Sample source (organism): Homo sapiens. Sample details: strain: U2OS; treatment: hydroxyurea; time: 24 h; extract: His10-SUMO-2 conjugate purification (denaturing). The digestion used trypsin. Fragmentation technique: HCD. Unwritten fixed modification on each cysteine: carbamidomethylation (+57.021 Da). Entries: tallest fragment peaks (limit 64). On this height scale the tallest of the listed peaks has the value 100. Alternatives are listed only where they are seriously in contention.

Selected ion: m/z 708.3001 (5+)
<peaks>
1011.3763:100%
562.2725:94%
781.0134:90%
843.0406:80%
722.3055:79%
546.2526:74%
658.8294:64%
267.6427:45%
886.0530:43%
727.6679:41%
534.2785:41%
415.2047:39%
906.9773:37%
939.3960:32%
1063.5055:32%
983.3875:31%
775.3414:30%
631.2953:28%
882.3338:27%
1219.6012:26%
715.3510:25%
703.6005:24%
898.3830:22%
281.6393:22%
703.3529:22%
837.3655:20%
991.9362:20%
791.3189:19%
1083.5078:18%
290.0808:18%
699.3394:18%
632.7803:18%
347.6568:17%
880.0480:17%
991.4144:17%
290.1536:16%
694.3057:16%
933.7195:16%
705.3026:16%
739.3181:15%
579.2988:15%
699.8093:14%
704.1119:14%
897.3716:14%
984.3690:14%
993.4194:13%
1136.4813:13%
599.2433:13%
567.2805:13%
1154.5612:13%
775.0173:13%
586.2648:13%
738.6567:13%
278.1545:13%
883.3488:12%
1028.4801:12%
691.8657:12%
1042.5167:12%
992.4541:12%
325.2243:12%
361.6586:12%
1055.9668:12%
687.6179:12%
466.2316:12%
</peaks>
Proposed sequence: SRGNFCCEWCSYQTPRRERWCDHMMK
Chance of being right: 0.90
From protein: Zinc finger protein 462 (ZNF462, Q96JM2)
Location: 239-264
Taxon: Homo sapiens
Precursor neutral mass: 3536.464 Da
Assigned peaks:
- y2, 278.1545
- y4, 546.2526
- y16³⁺, 727.6679
- y17³⁺, 781.0134
- y18³⁺, 843.0406
- y19³⁺, 886.0530
- y20³⁺, 939.3960
- b4, 415.2047
- b5, 562.2725
- b5²⁺, 281.6393
- b6, 722.3055
- b6²⁺, 361.6586
- b7, 882.3338
- b8, 1011.3763
- a5, 534.2785
- a6, 694.3057
- a8, 983.3875
- int. CE, 290.0808